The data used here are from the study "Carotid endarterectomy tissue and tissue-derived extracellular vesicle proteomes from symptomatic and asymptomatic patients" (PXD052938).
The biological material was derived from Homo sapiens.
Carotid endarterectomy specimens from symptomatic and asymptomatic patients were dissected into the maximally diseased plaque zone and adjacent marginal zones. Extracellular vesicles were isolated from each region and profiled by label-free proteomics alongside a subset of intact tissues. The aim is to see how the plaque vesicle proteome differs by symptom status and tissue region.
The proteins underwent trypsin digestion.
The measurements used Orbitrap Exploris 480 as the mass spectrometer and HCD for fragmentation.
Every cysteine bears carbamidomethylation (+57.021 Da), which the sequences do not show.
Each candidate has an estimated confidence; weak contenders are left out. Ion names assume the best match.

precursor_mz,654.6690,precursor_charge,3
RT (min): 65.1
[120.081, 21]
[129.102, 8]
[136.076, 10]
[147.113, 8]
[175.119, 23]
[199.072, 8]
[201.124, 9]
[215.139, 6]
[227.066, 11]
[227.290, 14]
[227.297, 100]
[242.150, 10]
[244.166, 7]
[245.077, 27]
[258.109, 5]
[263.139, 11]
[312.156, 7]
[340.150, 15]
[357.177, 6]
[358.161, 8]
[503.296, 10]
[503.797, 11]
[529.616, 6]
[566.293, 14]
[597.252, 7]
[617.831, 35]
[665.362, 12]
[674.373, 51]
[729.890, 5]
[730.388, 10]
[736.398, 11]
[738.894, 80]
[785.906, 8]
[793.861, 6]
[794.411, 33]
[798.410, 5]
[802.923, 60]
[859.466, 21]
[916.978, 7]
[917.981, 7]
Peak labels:
m/z 175.119: y1+
m/z 566.293: y4+
m/z 665.362: y5+
m/z 736.398: y6+
m/z 503.296: y8++
m/z 617.831: y10++
m/z 674.373: y11++
m/z 738.894: y12++
m/z 802.923: y13++
m/z 859.466: y14++
m/z 916.978: y15++
m/z 245.077: b2+
m/z 358.161: b3+
m/z 729.890: y12-H2O++
m/z 794.411: y13-NH3++
m/z 227.066: b2-H2O+
m/z 340.150: b3-H2O+
m/z 597.252: b5-H2O+
m/z 242.150: int(LQ)
m/z 258.109: int(QE)
m/z 263.139: int(VY)
m/z 357.177: int(DLQ)
m/z 136.076: immonium Y
m/z 503.797: y8++ isotope
m/z 730.388: y12-H2O++ isotope
Best match: EDLQELNDRLAVYIDR
ID confidence: 99%
Calculated monoisotopic mass: 1960.9854 Da
Share of listed intensity explained: 69%
Cleavages seen: 11 of 15
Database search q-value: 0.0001
Observed mass: 1960.985 Da